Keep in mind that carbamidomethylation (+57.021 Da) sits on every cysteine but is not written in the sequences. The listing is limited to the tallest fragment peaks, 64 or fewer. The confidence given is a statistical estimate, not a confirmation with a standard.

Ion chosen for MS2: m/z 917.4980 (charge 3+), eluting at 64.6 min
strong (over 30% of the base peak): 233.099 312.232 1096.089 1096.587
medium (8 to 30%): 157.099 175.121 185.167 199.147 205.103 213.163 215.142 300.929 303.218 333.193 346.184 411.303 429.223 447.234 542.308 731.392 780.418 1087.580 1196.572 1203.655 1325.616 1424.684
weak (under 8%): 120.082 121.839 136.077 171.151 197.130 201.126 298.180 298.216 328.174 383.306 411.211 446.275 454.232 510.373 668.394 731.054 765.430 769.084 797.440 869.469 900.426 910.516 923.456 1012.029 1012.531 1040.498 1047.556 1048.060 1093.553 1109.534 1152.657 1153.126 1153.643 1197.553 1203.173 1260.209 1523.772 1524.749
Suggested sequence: TMITLPAGIDQETLDQIIEHLDKR
Confidence: 0.99
Calculated monoisotopic mass: 2749.4320 Da
Mass error: +14.6 ppm
Backbone bonds with an ion: 12 of 23
Protein: Cyclic di-AMP binding protein CbpA (cbpA, A0AAW9JZP9)
Organism: Carnobacterium maltaromaticum
Order not fixed by the main ion series: T1-M2, G8-D10, Q11-I17, H20-D22
Fragment annotation: y1 at 175.121, y2 at 303.218, y5 at 668.394, y6 at 797.440, y7 at 910.516, y14^2+ at 869.469, y17^2+ at 1012.029, y18^2+ at 1047.556, y19^2+ at 1096.089, b2 at 233.099, b3 at 346.184, b4 at 447.234, y6-NH3 at 780.418, y19-NH3^2+ at 1087.580, b3-H2O at 328.174, b4-H2O at 429.223, b5-H2O at 542.308, a2 at 205.103, internal PAGID at 454.232, y17^2+ 13C at 1012.531, y18^2+ 13C at 1048.060, y19^2+ 13C at 1096.587
Likely also present: VLVVVESDNDFATLSAR, 2+, precursor 917.99. Ions: b2 at 213.163, b3 at 312.232, y3 at 333.193, b4 at 411.303, y4 at 446.275, b5 at 510.373, y10 at 1109.534, y11 at 1196.572, y12 at 1325.616, y13 at 1424.684

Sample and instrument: Sample conditions: material: bacterial cells; medium: meat simulation medium; time: exponential growth phase. The enzyme used for digestion was trypsin. Instrument = Q Exactive HF-X; fragmentation = HCD.